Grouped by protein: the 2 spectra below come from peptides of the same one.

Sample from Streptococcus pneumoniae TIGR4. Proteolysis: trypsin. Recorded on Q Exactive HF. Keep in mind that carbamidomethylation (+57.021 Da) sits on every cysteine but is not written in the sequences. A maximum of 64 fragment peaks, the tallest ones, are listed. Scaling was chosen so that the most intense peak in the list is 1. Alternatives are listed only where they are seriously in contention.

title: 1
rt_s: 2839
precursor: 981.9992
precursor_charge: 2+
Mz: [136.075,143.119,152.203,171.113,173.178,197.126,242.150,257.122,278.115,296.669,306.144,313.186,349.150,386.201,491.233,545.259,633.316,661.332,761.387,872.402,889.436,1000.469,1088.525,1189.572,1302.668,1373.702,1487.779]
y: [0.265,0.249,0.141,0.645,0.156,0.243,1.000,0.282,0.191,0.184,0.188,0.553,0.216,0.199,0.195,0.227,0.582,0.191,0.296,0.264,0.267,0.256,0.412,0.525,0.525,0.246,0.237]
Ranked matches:
- AVAAYNALTAQQQTQQEK (0.99)
Labelled peaks: b3 242.150, b2 171.113, y5 633.316, b4 313.186, y10 1189.572, y11 1302.668, y9 1088.525, y6 761.387, internal-QQ 257.122, y7 889.436, imm Y 136.075, y7-NH3 872.402, y8-NH3 1000.469, a2 143.119, y12 1373.702, internal-AYN 349.150, y3-H2O 386.201, internal-YN 278.115, b7 661.332, internal-AAY 306.144

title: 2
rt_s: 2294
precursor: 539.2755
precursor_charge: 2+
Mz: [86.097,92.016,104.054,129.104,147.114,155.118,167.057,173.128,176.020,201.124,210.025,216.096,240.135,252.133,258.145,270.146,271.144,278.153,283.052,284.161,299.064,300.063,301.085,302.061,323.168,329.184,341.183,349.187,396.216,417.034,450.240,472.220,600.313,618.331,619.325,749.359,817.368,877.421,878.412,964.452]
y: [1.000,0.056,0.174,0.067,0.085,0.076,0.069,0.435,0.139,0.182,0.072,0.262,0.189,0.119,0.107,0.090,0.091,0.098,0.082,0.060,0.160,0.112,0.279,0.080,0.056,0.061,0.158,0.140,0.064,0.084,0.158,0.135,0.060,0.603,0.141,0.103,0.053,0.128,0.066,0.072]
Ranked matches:
- LSGAMPATAMK (0.99)
Labelled peaks: imm L/I 86.097, y6 618.331, a2 173.128, b3-H2O 240.135, b2 201.124, imm M 104.054, y4 450.240, internal-PATA 341.183, y3 349.187, internal-PATAM 472.220, y9 877.421, y5-H2O 2+ 252.133, b3 258.145, y7 749.359, y2 278.153, internal-PAT 270.146, y1 147.114, y10 964.452, y1-H2O 129.104, b4 329.184, y6-H2O 600.313

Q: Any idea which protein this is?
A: Cell wall surface anchor family protein (SP_0463, A0A0H2UNM7).

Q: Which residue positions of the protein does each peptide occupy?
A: LSGAMPATAMK (109-119), AVAAYNALTAQQQTQQEK (503-520).

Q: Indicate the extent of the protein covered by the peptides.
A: 29 of its 665 residues (4%).